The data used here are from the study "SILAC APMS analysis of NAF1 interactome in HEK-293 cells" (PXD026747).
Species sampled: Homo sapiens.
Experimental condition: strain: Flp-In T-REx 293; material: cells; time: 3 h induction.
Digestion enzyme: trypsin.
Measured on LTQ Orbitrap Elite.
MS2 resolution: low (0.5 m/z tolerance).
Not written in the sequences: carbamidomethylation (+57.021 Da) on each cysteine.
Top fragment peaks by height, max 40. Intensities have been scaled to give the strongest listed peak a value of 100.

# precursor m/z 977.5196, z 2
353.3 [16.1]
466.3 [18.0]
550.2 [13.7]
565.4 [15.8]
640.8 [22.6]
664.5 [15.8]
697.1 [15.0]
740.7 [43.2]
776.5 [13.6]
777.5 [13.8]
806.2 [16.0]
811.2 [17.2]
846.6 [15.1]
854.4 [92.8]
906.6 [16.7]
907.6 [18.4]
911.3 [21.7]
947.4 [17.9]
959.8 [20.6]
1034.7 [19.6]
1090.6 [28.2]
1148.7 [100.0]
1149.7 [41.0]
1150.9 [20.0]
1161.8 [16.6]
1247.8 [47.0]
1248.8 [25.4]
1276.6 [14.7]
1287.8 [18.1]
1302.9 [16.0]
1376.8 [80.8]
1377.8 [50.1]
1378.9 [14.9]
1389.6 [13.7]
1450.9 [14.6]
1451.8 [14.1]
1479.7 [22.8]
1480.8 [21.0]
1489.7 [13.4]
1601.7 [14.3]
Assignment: YEDGIEVNQEIVVITTK[Label:2H(4)] (almost certain)
PTMs: a SILAC label on K17
Calculated mass: 1953.0244 Da
Mass error: +0.1 ppm
Backbone bonds with an ion: 10 of 16
Source protein: H/ACA ribonucleoprotein complex subunit DKC1 (DKC1, O60832)
Protein's organism: Homo sapiens
Fragment annotation: 353.3 (y3) | 466.3 (y4) | 565.4 (y5) | 664.5 (y6) | 777.5 (y7) | 906.6 (y8) | 1034.7 (y9) | 1148.7 (y10) | 1247.8 (y11) | 1376.8 (y12) | 1389.6 (b12) | 1601.7 (b14) | 1149.7 (y10+i) | 1248.8 (y11+i) | 1377.8 (y12+i)